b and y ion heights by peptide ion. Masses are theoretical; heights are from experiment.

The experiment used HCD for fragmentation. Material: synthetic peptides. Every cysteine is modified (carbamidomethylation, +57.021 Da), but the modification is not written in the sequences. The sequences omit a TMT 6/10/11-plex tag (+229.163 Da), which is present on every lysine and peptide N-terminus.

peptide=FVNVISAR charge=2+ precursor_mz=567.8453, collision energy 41
pk 175.12 639 y1, pk 246.16 90 y2, pk 333.19 90 y3, pk 377.24 370 b1, pk 446.27 90 y4, pk 476.31 250 b2
pk 545.34 100 y5, pk 590.35 999 b3, pk 659.38 160 y6, pk 689.42 659 b4, pk 758.45 230 y7, pk 802.50 150 b5
pk 889.53 80 b6

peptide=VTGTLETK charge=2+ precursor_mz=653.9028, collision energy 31
pk 329.24 689 b1, pk 376.28 170 y1, pk 430.29 230 b2, pk 477.32 400 y2, pk 487.31 100 b3, pk 588.36 170 b4
pk 606.37 250 y3, pk 701.44 160 b5, pk 719.45 150 y4, pk 820.50 100 y5, pk 830.48 340 b6, pk 877.52 330 y6
pk 931.53 150 b7, pk 978.57 999 y7

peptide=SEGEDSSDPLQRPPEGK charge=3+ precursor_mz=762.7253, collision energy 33
pk 317.20 20 b1, pk 378.73 30 y5^2, pk 433.30 40 y2, pk 446.24 30 b2, pk 625.87 999 y9^2, pk 632.31 20 b4
pk 659.39 20 y4, pk 747.34 90 b5, pk 756.45 140 y5, pk 765.87 40 b12^2, pk 770.42 60 y12^2, pk 827.93 10 y13^2
pk 834.37 10 b6, pk 920.97 20 y15^2, pk 1036.43 400 b8, pk 1250.74 10 y9

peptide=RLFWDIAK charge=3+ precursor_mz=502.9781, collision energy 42
pk 193.64 130 b1^2, pk 250.18 30 b2^2, pk 323.72 60 b3^2, pk 376.28 330 y1, pk 386.27 60 b1, pk 416.76 50 b4^2
pk 447.31 639 y2, pk 474.27 999 b5^2, pk 499.36 20 b2, pk 530.81 50 b6^2, pk 560.40 280 y3, pk 566.33 40 b7^2
pk 646.42 40 b3, pk 675.42 200 y4, pk 832.50 10 b4, pk 861.50 30 y5, pk 947.53 140 b5, pk 1060.61 10 b6

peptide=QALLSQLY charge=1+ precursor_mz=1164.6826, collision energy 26
pk 358.23 160 b1, pk 429.27 220 b2, pk 542.35 569 b3, pk 655.43 789 b4, pk 742.47 440 b5, pk 807.46 10 y7
pk 870.52 769 b6, pk 983.61 999 b7

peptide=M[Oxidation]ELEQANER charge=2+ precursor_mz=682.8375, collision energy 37
pk 175.12 999 y1, pk 304.16 110 y2, pk 377.21 90 b1, pk 418.20 80 y3, pk 489.24 140 y4, pk 506.25 120 b2
pk 617.30 490 y5, pk 619.33 130 b3, pk 746.34 170 y6, pk 748.37 160 b4, pk 859.43 350 y7, pk 876.43 90 b5
pk 947.47 50 b6, pk 988.47 350 y8, pk 1061.51 30 b7, pk 1190.56 30 b8

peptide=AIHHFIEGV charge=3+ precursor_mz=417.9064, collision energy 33
pk 118.09 200 y1, pk 175.11 180 y2, pk 276.18 20 b3^2, pk 301.21 40 b1, pk 344.71 999 b4^2, pk 414.29 130 b2
pk 418.24 589 b5^2, pk 474.78 110 b6^2, pk 539.31 70 b7^2, pk 551.35 739 b3, pk 567.82 60 b8^2, pk 688.41 90 b4
pk 835.48 10 b5

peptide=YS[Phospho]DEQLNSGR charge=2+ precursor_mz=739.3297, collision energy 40
pk 175.12 789 y1, pk 232.14 210 y2, pk 319.17 270 y3, pk 393.23 679 b1, pk 433.22 210 y4, pk 546.30 200 y5
pk 560.23 60 b2, pk 674.36 430 y6, pk 675.26 90 b3, pk 803.40 999 y7, pk 918.43 250 y8, pk 932.36 140 b5

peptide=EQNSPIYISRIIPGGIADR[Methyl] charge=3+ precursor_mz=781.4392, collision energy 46
pk 189.13 999 y1, pk 304.16 30 y2, pk 350.19 20 y7^2, pk 359.21 270 b1, pk 375.20 60 y3, pk 487.27 210 b2
pk 488.28 60 y4, pk 545.30 50 y5, pk 601.31 280 b3, pk 602.33 120 y6, pk 688.35 380 b4, pk 699.38 310 y7
pk 709.39 90 b10^2, pk 785.40 50 b5, pk 812.46 80 y8, pk 871.50 60 y16^2, pk 898.48 220 b6, pk 925.55 60 y9
pk 928.02 30 b15^2, pk 928.52 30 y17^2, pk 1061.55 110 b7, pk 1174.63 20 b8

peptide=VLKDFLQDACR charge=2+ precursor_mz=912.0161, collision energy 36
pk 175.12 280 y1, pk 329.24 330 b1, pk 335.15 70 y2, pk 406.19 999 y3, pk 442.32 110 b2, pk 521.21 70 y4
pk 531.34 70 b5^2, pk 587.88 70 b6^2, pk 649.27 40 y5, pk 651.91 70 b7^2, pk 691.36 30 y9^2, pk 709.43 250 b8^2
pk 744.94 100 b9^2, pk 747.90 90 y10^2, pk 762.36 30 y6, pk 799.58 100 b3, pk 824.96 60 b10^2, pk 909.42 679 y7
pk 914.61 480 b4, pk 1024.45 110 y8, pk 1061.68 80 b5, pk 1174.76 80 b6, pk 1302.82 50 b7, pk 1381.71 90 y9
pk 1417.85 330 b8, pk 1494.79 120 y10

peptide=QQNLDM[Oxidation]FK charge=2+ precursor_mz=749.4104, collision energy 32
pk 358.23 569 b1, pk 376.28 350 y1, pk 486.29 270 b2, pk 523.34 210 y2, pk 570.80 10 y7^2, pk 600.33 300 b3
pk 670.38 330 y3, pk 713.41 240 b4, pk 785.41 100 y4, pk 828.44 999 b5, pk 898.49 50 y5, pk 975.48 60 b6
pk 1012.53 80 y6, pk 1122.55 90 b7, pk 1140.59 120 y7

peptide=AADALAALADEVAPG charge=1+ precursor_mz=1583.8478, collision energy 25
pk 301.21 10 b1, pk 372.24 20 b2, pk 487.27 140 b3, pk 558.31 50 b4, pk 671.39 120 b5, pk 742.43 180 b6
pk 813.47 230 b7, pk 926.55 330 b8, pk 997.59 220 b9, pk 1112.61 260 b10, pk 1241.66 330 b11, pk 1340.73 639 b12
pk 1411.76 999 b13

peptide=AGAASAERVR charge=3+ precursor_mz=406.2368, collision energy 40
pk 175.12 559 y1, pk 215.65 130 y3^2, pk 274.19 160 y2, pk 301.21 90 b1, pk 315.69 30 y5^2, pk 358.23 450 b2
pk 359.20 40 y6^2, pk 394.72 50 y7^2, pk 429.27 999 b3, pk 458.75 210 y9^2, pk 500.30 430 b4, pk 559.33 70 y4
pk 587.34 160 b5, pk 630.37 60 y5, pk 658.37 90 b6, pk 717.40 50 y6, pk 787.41 70 b7, pk 788.44 70 y7

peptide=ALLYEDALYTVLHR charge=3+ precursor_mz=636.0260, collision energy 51
pk 175.12 410 y1, pk 301.21 699 b1, pk 312.18 90 y2, pk 414.29 999 b2, pk 425.26 110 y3, pk 524.33 90 y4
pk 527.38 759 b3, pk 625.38 110 y5, pk 690.44 190 b4, pk 788.44 60 y6, pk 819.48 70 b5, pk 934.51 210 b6
pk 972.56 10 y8, pk 1005.55 20 b7